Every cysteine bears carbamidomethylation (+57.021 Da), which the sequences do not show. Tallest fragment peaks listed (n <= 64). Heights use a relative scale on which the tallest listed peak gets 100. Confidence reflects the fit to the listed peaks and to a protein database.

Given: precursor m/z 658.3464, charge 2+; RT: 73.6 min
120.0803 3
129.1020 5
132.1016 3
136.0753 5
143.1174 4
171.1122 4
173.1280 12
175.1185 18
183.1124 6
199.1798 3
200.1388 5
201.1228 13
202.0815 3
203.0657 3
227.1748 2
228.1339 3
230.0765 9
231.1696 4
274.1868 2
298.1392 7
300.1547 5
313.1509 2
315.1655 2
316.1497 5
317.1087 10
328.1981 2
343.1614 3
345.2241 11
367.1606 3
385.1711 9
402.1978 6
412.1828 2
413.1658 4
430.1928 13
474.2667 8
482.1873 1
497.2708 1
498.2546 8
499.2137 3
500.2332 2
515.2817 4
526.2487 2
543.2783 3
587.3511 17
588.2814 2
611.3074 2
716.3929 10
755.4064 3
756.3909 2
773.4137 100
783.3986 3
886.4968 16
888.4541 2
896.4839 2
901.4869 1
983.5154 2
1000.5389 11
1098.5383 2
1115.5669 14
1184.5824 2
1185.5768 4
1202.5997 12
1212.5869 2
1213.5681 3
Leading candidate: LSDNIGELEAVR - 0.99
Mods: none
Mass error: +0.2 ppm
Explained intensity: 83%
Backbone bonds with an ion: 11 of 11
Precursor neutral mass: 1314.678 Da
Assigned peaks: 773.4137 (y7), 175.1185 (y1), 587.3511 (y5), 886.4968 (y8), 1115.5669 (y10), 430.1928 (b4), 201.1228 (b2), 1202.5997 (y11), 173.1280 (a2), 1000.5389 (y9), 345.2241 (y3), 317.1087 (internal SDN), 716.3929 (y6), 230.0765 (internal DN), 474.2667 (y4), 298.1392 (b3-H2O), 402.1978 (a4), 183.1124 (b2-H2O), 200.1388 (internal NI-CO), 300.1547 (internal IGE), 316.1497 (b3), 413.1658 (b4-NH3), 143.1174 (internal IG-CO), 515.2817 (a5), 1185.5768 (y11-NH3), 171.1122 (internal IG), 203.0657 (internal SD), 543.2783 (b5), 228.1339 (internal NI), 202.0815 (internal DN-CO), 343.1614 (internal DNI), 755.4064 (y7-H2O), 274.1868 (y2), 526.2487 (b5-NH3), 983.5154 (y9-NH3), 756.3909 (y7-NH3), 328.1981 (y3-NH3), 412.1828 (b4-H2O), 1098.5383 (y10-NH3), 1184.5824 (y11-H2O)

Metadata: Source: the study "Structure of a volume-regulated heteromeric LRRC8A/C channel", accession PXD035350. Species in the dataset: Homo sapiens and Mus musculus. Digestion of the proteins employed trypsin. Instrument used: Orbitrap Exploris 480.